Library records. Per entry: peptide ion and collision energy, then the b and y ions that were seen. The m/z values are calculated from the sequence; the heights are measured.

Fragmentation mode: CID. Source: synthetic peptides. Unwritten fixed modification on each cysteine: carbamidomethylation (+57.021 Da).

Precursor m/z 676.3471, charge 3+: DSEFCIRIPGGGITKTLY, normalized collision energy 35
203.066/1 "b2"
295.165/2 "y2"
332.109/6 "b3"
369.723/1 "y6++"
396.213/1 "y3"
398.234/2 "y7++"
426.745/2 "y8++"
455.256/24 "y9++"
479.177/9 "b4"
503.782/95 "y10++"
511.242/25 "b8++"
524.308/5 "y4"
559.769/5 "b9++"
560.324/27 "y11++"
588.279/9 "b10++"
616.790/28 "b11++"
625.356/27 "y5"
638.375/100 "y12++"
639.208/31 "b5"
645.301/19 "b12++"
694.917/50 "y13++"
701.843/12 "b13++"
738.440/6 "y6"
752.292/15 "b6"
774.932/93 "y14++"
795.461/8 "y7"
816.414/6 "b15++"
848.466/87 "y15++"
852.483/54 "y8"
866.938/14 "b16++"
908.393/43 "b7"
909.504/23 "y9"
912.987/23 "y16++"
923.480/87 "b17++"
956.503/1 "y17++"
1006.557/43 "y10"
1021.477/58 "b8"
1119.641/2 "y11"

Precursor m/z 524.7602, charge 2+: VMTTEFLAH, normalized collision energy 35
227.114/5 "y2"
231.116/19 "b2"
332.164/6 "b3"
340.198/9 "y3"
409.706/7 "y7++"
433.212/2 "b4"
475.226/9 "y8++"
487.266/13 "y4"
562.254/4 "b5"
616.309/8 "y5"
709.323/3 "b6"
717.357/14 "y6"
818.404/100 "y7"
822.407/2 "b7"
893.444/1 "b8"
949.445/2 "y8"

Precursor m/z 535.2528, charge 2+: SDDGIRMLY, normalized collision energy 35
182.081/39 "y1"
203.066/9 "b2"
295.165/9 "y2"
318.093/8 "b3"
375.115/3 "b4"
388.174/5 "b7++"
426.206/10 "y3"
434.223/5 "y7++"
444.716/70 "b8++"
488.199/19 "b5"
491.737/3 "y8++"
582.307/50 "y4"
644.300/15 "b6"
695.391/5 "y5"
752.412/12 "y6"
775.340/20 "b7"
867.439/20 "y7"
888.424/100 "b8"

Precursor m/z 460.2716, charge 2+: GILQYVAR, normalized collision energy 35
171.113/12 "b2"
175.119/6 "y1"
246.156/19 "y2"
284.197/21 "b3"
318.677/3 "y5++"
345.224/21 "y3"
375.219/100 "y6++"
412.255/14 "b4"
431.761/2 "y7++"
508.288/51 "y4"
575.319/12 "b5"
636.346/49 "y5"
674.387/15 "b6"
745.424/8 "b7"
749.430/39 "y6"

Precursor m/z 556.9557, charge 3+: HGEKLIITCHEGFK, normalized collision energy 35
176.105/1 "y3++"
195.088/9 "b2"
226.616/4 "b4++"
240.626/5 "y4++"
283.158/6 "b5++"
294.181/5 "y2"
309.156/4 "y5++"
324.130/9 "b3"
339.700/36 "b6++"
351.203/28 "y3"
389.171/10 "y6++"
396.242/17 "b7++"
439.695/32 "y7++"
446.766/6 "b8++"
452.225/21 "b4"
480.245/23 "y4"
496.237/51 "y8++"
526.781/31 "b9++"
565.309/14 "b5"
595.311/17 "b10++"
609.321/10 "y10++"
617.304/47 "y5"
659.832/32 "b11++"
673.368/10 "y11++"
678.393/43 "b6"
688.343/31 "b12++"
737.890/22 "y12++"
761.877/98 "b13++"
766.401/73 "y13++"
777.335/53 "y6"
791.477/16 "b7"
878.383/100 "y7"
892.525/4 "b8"
991.467/41 "y8"
1052.556/2 "b9"
1104.551/5 "y9"
1217.635/1 "y10"

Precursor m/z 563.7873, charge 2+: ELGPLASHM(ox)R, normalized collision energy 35
175.119/1 "y1"
243.134/1 "b2"
300.155/1 "b3"
322.154/9 "y2"
414.213/26 "y7++"
442.724/100 "y8++"
459.213/13 "y3"
499.266/20 "y9++"
510.292/3 "b5"
546.245/71 "y4"
581.329/9 "b6"
617.282/28 "y5"
668.361/2 "b7"
730.366/3 "y6"
805.420/4 "b8"
827.419/9 "y7"
884.441/14 "y8"
952.456/2 "b9"

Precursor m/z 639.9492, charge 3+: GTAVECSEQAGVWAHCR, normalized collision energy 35
230.114/2 "b3"
329.182/6 "b4"
365.166/2 "y5++"
443.211/1 "y7++"
458.225/5 "b5"
472.209/1 "y3"
478.730/1 "y8++"
542.759/1 "y9++"
543.246/2 "y4"
607.280/4 "y10++"
618.255/2 "b6"
650.796/8 "y11++"
729.325/2 "y5"
730.812/44 "y12++"
795.333/100 "y13++"
844.867/36 "y14++"
880.386/29 "y15++"